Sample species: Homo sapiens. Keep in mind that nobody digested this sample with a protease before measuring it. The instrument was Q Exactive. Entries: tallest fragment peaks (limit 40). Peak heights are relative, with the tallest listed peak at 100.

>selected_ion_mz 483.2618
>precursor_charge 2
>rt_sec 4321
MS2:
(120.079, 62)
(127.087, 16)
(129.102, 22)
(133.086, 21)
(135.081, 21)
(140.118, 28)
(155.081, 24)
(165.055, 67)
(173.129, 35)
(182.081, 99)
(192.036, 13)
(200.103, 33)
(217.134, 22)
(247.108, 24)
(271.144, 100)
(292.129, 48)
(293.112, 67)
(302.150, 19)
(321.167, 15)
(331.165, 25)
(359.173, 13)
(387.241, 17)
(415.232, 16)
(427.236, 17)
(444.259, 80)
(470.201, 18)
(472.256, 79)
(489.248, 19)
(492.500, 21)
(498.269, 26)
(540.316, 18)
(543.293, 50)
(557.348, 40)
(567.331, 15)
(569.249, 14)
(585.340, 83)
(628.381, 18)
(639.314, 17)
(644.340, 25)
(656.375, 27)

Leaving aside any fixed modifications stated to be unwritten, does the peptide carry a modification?
Modifications to report: none.

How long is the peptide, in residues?
A total of 9 residues.

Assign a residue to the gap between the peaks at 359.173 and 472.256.
The step is 113.083; leucine or isoleucine (L/I) has residue mass 113.084 and matches it.

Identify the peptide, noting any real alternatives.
{"GPFGLIAQY": "firm, 99%"}

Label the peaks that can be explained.
ion	m/z
F immonium	120.079
a2	127.087
b2	155.081
y1	182.081
y2-18	292.129
y2-17	293.112
b3	302.150
b4	359.173
internal PFGL	415.232
a5	444.259
b5	472.256
a6	557.348
b6-18	567.331
b6	585.340
a7	628.381
b7	656.375

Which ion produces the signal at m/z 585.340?
Identity of m/z 585.340: b6 - the first 6 residues (GPFGLI), charge 1+.

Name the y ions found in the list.
y1.

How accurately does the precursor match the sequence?
m/z (calc) = 483.2582; error = +7.5 ppm.